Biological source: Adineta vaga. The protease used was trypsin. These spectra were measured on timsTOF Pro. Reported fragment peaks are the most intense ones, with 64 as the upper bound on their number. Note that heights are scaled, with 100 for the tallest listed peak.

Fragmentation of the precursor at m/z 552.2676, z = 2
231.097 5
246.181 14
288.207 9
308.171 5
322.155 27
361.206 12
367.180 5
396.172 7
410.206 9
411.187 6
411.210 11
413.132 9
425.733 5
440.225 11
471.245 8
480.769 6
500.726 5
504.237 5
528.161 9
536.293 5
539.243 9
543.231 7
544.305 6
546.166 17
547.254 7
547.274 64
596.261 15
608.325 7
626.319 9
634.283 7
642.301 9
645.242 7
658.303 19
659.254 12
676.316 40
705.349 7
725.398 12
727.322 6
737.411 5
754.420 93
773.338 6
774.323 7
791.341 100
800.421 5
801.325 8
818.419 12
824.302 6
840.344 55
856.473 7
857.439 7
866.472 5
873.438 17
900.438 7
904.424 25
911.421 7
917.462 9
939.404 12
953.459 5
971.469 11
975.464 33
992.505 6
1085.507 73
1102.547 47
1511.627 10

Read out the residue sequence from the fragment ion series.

The neutral mass calculated from the precursor m/z 552.2676 and charge 2+ is 1102.521 Da.

In the y series, reading runs from the C-terminus and begins at water plus a proton (19.018):
y2 246.181: +227.163 = a gap, perhaps K + V
y3 361.206: +115.025 = D
y(n) 547.274: +186.068 = a gap, perhaps W, or A + D, or E + G
y(n) 676.316: +129.042 = E
y(n) 791.341: +115.025 = D
y(n) 904.424: +113.083 = L/I
y(n) 975.464: +71.040 = A
Beyond the last y ion, up to the whole peptide (MH+): 128.06 = Q

These singly charged ions give only part of the sequence: QALDE[186.068 Da]D[227.163 Da]. L stands for leucine or isoleucine, which have the same mass.

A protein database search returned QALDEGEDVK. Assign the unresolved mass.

186.068: GE, 186.064 by calculation
227.163: VK, 227.163 by calculation
Whole peptide: calculated 1102.514 Da, measured 1102.521.

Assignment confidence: confident, 99%
Ion assignments: 246.181 y2, 361.206 y3, 396.172 y7++, 410.206 b4-H2O, 411.187 b4-NH3, 539.243 b5-H2O, 547.274 y5, 596.261 b6-H2O, 658.303 y6-H2O, 676.316 y6, 773.338 y7-H2O, 774.323 y7-NH3, 791.341 y7, 840.344 b8-H2O, 904.424 y8, 939.404 b9-H2O, 975.464 y9